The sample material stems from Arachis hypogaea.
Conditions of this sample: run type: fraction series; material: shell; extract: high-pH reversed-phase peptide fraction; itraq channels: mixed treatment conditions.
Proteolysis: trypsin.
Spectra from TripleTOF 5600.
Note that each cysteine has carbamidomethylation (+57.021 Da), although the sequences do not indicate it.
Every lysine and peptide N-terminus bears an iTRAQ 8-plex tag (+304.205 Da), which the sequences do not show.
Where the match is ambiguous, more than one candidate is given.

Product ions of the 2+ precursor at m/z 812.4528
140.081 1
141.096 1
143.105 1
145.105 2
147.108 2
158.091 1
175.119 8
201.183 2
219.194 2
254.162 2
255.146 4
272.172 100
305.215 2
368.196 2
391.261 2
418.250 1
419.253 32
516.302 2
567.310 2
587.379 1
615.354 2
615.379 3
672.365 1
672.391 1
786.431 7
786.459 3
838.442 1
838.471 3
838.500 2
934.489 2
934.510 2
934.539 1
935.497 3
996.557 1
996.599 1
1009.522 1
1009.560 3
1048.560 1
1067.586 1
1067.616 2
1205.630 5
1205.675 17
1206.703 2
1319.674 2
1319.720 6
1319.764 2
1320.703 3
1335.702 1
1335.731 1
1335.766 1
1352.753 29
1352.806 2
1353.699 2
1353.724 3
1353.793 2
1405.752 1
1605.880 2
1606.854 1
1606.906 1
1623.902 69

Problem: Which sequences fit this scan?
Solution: NPVGNPLAGIDPR
Confidence: 0.99

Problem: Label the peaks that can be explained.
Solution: y2 at 272.172 | precursor at 1623.902 | b1 at 419.253 | b11 at 1352.753 | y12 at 1205.675 | y1 at 175.119 | b5 at 786.431 | y2-NH3 at 255.146 | y9-NH3 at 935.497 | y10 at 1009.560 | b3 at 615.379 | y8 at 838.471 | internal PLAGID at 567.310 | b2 at 516.302 | y2-H2O at 254.162 | a1 at 391.261 | y9-H2O at 934.510 | internal PVGN at 368.196 | intact tag at 305.215 | b8 at 1067.616 | a3 at 587.379 | b11-NH3 at 1335.731 | y1-NH3 at 158.091 | b4 at 672.391

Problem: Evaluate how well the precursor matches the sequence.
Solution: -8.4 ppm, based on a calculated m/z of 812.4596.

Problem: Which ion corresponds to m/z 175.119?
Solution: Ion: y1. m/z: 175.119. Corresponds to the last residue (R), charge 1+.

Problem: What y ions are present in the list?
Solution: y1, y2, y8, y10 and y12.

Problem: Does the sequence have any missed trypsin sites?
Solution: No missed cleavages.